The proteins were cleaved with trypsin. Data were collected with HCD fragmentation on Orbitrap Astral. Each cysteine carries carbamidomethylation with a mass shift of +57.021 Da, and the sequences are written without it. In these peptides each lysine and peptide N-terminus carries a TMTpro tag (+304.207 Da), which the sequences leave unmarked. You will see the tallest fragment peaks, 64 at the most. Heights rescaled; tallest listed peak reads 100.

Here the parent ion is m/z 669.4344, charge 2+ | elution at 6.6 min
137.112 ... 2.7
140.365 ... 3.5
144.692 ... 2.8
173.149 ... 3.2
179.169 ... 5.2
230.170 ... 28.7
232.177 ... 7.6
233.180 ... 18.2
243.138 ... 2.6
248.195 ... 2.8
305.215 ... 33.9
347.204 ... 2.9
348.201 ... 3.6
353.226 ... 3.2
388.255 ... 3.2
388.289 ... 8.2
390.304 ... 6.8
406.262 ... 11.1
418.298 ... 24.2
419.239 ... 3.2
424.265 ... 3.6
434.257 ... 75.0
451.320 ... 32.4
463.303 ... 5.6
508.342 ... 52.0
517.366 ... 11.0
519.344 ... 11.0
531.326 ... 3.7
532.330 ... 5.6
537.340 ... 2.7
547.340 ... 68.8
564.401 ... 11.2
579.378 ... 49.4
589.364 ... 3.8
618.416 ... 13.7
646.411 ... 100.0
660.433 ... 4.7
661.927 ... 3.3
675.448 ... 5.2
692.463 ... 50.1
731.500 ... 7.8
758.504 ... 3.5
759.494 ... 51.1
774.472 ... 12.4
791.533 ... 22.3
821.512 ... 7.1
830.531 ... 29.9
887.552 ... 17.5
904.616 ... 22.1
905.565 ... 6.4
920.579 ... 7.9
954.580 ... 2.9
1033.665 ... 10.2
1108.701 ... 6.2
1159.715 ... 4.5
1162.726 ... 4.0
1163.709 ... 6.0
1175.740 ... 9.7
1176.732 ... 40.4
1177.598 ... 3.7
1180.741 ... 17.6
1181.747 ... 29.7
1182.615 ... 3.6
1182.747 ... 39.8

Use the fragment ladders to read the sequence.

For the precursor at m/z 669.4344 in charge state 2+, the neutral mass is 1336.854 Da.

y ladder, read from the C-terminal end, beginning with water plus a proton (19.018):
y1 451.320: +432.302 = K(+304.21)
y2 508.342: +57.022 = G
y3 579.378: +71.036 = A
y4 692.463: +113.085 = L/I
y5 791.533: +99.070 = V
y6 904.616: +113.083 = L/I
From the end of the y ladder to the whole peptide (MH+): 433.25 = E with the terminal +304.21

We read the b series from the N-terminus, starting from a proton (1.007):
b1 434.257: +433.250 = E with the terminal +304.21
b2 547.340: +113.083 = L/I
b3 646.411: +99.071 = V
b4 759.494: +113.083 = L/I
b5 830.531: +71.037 = A
b6 887.552: +57.021 = G
Beyond the last b ion, up to the whole peptide (MH+, less water): 432.30 = K(+304.21)

It matches ELVLAGK, which is 1336.858 Da by calculation. The mass differences alone cannot distinguish L from I.

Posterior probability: 99%
Labelled peaks:
305.215: cleaved tag
406.262: a(1)
434.257: b(1)
451.320: y(1)
508.342: y(2)
519.344: a(2)
547.340: b(2)
579.378: y(3)
618.416: a(3)
646.411: b(3)
660.433: precursor-H2O 2+
692.463: y(4)
731.500: a(4)
759.494: b(4)
791.533: y(5)
830.531: b(5)
887.552: b(6)
904.616: y(6)